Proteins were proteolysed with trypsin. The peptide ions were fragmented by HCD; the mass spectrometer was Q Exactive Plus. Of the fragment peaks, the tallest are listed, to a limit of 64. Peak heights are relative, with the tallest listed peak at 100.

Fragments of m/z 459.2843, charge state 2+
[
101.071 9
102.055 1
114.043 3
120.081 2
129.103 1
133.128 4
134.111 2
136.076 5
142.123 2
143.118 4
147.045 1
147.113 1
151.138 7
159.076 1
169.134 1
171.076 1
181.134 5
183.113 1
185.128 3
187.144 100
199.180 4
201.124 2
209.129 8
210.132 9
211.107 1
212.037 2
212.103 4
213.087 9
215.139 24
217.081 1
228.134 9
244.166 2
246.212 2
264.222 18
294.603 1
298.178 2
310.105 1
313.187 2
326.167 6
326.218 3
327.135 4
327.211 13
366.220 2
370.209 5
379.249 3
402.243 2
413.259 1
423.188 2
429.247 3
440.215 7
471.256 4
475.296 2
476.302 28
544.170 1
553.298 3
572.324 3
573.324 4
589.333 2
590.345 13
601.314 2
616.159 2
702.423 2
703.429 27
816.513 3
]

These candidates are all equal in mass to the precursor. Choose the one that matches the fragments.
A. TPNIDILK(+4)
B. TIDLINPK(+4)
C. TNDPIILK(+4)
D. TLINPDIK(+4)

Chosen: D (TLINPDIK(+4)). Matched b and y ions by option: 3 for A, 4 for B, 3 for C and 8 for D.

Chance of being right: 0.99
Assignments:
  133.128 y1-H2O
  134.111 y1-NH3
  151.138 y1
  187.144 a2
  212.103 internal-NP
  213.087 internal-PD
  215.139 b2
  228.134 internal-IN
  246.212 y2-H2O
  264.222 y2
  379.249 y3
  440.215 internal-INPD
  476.302 y4
  573.324 y5-NH3
  590.345 y5
  703.429 y6
  816.513 y7